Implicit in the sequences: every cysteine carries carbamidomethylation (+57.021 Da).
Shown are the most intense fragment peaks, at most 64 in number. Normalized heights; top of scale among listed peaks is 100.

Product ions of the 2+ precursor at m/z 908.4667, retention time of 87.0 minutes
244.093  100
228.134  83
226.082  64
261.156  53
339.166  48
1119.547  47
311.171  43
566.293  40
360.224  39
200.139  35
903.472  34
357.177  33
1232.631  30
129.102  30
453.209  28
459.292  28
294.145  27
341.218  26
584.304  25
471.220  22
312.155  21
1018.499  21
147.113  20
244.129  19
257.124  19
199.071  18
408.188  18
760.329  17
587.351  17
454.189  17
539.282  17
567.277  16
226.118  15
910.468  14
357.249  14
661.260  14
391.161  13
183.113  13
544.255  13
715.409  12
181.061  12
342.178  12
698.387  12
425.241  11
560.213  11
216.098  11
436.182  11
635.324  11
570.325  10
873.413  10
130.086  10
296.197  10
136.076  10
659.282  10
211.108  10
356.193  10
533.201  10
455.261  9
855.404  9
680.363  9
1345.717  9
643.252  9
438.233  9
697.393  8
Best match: ENINLLTDGMQQVVNK (prob. 0.99)
PTMs: none; Chemical formula: C76H130N22O27S; Monoisotopic mass: 1814.9196 Da; Precursor error: -0.4 ppm; Explained intensity: 72%; Backbone bonds with an ion: 13 of 15; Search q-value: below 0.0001; Neutral mass: 1814.919 Da; Order not fixed by the main ion series: E1-N2, G9-M10
Annotated peaks: 129.10: y1-H2O+, 130.09: y1-NH3+, 147.11: y1+, 200.14: internal NI-CO, 216.10: a2+, 226.08: b2-H2O+, 228.13: internal NI, 244.09: b2+, 244.13: y2-NH3+, 257.12: internal QQ, 261.16: y2+, 339.17: b3-H2O+, 341.22: internal INL, 342.18: internal NIN, 356.19: internal QQV, 357.18: b3+, 360.22: y3+, 453.21: b4-H2O+, 454.19: b4-NH3+, 455.26: internal NINL, 459.29: y4+, 471.22: b4+, 566.29: b5-H2O+, 567.28: b5-NH3+, 570.33: y5-NH3+, 584.30: b5+, 587.35: y5+, 680.36: b6-NH3+, 697.39: b6+, 698.39: y6-NH3+, 715.41: y6+, 903.47: y8+, 1018.50: y9+, 1119.55: y10+, 1232.63: y11+, 1345.72: y12+

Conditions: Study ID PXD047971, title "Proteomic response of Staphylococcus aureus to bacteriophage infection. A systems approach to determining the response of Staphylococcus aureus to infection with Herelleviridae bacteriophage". The sample was obtained from Staphylococcus aureus. The sample: strain: SA191REV (sequence type 239); material: cells; medium: LB. The proteins were cleaved with trypsin. The spectra were recorded on Q Exactive HF.